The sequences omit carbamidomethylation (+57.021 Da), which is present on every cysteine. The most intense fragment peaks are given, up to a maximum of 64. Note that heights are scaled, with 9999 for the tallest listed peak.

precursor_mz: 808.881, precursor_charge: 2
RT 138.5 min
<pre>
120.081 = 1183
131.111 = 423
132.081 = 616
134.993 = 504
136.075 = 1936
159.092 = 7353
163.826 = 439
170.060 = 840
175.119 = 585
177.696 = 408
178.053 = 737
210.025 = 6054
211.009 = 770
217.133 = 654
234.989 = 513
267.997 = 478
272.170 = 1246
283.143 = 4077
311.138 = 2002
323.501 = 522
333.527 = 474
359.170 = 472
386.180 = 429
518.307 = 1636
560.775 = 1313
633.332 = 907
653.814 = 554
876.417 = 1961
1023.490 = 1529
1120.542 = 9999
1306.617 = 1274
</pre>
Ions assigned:
  120.081 immonium F
  136.075 immonium Y
  159.092 immonium W
  175.119 y1
  272.170 y2
  283.143 a2
  311.138 b2
  359.170 int PFN
  518.307 y4
  560.775 y9^2+
  633.332 y5
  653.814 y10^2+
  876.417 y7
  1023.490 y8
  1120.542 y9
  1306.617 y10
Leading candidate: YFWPFNEDFVPR
Probability: 0.99
Alternatives: nothing close
Modifications: none
Explained intensity: 73%
Cleavages seen: 8 of 11
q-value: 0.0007
Precursor neutral mass: 1615.747 Da
Specificity: one end was not made by the enzyme

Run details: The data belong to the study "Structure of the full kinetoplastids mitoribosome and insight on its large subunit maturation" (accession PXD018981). Species in the dataset: Leishmania tarentolae and Trypanosoma cruzi cruzi. Protease: trypsin. Instrument: Q Exactive.